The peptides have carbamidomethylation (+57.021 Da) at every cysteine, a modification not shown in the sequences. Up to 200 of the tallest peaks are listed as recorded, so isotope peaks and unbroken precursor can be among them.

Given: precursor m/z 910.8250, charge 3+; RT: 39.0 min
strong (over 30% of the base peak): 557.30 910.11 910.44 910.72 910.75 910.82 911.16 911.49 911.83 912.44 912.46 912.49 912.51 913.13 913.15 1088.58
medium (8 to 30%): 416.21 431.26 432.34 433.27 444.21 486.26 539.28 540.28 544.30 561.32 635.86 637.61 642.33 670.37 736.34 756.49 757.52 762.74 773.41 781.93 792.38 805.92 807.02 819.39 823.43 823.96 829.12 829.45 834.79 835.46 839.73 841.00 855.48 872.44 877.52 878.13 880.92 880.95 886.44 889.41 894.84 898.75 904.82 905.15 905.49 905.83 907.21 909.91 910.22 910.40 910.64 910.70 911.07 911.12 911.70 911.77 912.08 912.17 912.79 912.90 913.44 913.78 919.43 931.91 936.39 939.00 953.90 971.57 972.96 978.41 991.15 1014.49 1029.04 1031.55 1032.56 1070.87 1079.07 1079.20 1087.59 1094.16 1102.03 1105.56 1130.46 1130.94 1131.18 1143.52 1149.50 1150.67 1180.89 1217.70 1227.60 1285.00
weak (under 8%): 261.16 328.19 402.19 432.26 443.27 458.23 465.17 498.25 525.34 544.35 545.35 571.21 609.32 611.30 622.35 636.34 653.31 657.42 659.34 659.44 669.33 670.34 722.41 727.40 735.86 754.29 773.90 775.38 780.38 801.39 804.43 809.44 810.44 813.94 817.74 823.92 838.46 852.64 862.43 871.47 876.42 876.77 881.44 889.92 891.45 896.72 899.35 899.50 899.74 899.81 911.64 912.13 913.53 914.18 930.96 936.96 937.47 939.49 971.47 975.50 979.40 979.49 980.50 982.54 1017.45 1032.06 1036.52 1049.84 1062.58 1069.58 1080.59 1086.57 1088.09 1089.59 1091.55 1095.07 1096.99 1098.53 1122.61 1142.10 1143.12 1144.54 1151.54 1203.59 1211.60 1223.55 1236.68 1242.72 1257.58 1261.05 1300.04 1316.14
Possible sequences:
#1 VETNIIGKPFSTSNGVDNTVLIAVNK (confidence 0.90)
Modified residues: none; Precursor error: -2.5 ppm; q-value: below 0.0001; Protein match: Ketol-acid reductoisomerase (NADP(+)) (ilvC, A0AAC9D509); Protein positions: 439-464
Fragment ions:
mz,ion
261.16,y(2)
416.21,a(4)
431.26,y(4)
444.21,b(4)
539.28,b(5)-H2O
544.35,y(5)
557.30,b(5)
657.42,y(6)
670.37,b(6)
727.40,b(7)
756.49,y(7)
773.41,b(15)++
773.90,b(15)++ M+1
813.94,b(16)-H2O++
838.46,b(8)-NH3
855.48,b(8)
880.95,y(17)-H2O++
881.44,y(17)-NH3++
904.82,p-H2O+++
905.15,p-H2O+++ M+1
905.49,p-H2O+++ M+2
905.83,p-H2O+++ M+3
910.82,p+++
937.47,b(18)++
971.57,y(9)
979.49,b(19)-NH3++
1069.58,y(10)-NH3
1079.07,y(21)-NH3++
1087.59,y(21)++
1088.09,y(21)++ M+1
1142.10,b(22)-NH3++
1242.72,y(12)

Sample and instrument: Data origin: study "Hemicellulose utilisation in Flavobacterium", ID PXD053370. Sample origin: Flavobacterium sp. F52. The sample: strain: DSM2064 (UW101); material: whole cells; medium: minimal A medium with glucose. Cleaved with trypsin. Data were collected on Orbitrap Fusion.